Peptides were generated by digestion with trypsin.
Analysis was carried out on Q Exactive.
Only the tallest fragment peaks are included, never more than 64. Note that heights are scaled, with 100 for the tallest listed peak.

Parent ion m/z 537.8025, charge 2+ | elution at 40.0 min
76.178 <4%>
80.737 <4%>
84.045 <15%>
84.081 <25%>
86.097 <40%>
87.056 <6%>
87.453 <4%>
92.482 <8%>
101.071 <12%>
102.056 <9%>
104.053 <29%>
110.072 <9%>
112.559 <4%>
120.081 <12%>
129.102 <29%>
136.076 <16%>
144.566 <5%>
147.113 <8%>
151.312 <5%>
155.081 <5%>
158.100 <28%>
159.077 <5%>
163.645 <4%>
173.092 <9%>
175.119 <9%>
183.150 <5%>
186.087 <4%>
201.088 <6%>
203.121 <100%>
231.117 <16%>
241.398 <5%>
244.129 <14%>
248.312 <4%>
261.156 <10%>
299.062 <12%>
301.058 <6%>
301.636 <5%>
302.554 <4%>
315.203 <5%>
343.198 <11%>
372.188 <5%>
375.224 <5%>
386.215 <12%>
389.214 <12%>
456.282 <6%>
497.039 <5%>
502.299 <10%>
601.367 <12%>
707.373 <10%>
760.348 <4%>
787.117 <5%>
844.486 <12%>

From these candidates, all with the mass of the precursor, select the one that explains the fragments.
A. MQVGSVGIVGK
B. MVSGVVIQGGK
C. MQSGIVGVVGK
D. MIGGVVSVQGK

B, sequence MVSGVVIQGGK. Tally of matched b and y ions: 1 for A, 7 for B, 1 for C and 1 for D.

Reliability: firm
Fragment ions: 84.045 = immonium Q-NH3, 84.081 = immonium K-NH3, 86.097 = immonium L/I, 101.071 = immonium Q, 104.053 = immonium M, 129.102 = y1-H2O, 147.113 = y1, 186.087 = int(QG), 203.121 = a2, 231.117 = b2, 244.129 = y3-NH3, 261.156 = y3, 343.198 = int(VSGV), 372.188 = y4-NH3, 389.214 = y4, 502.299 = y5, 601.367 = y6, 844.486 = y9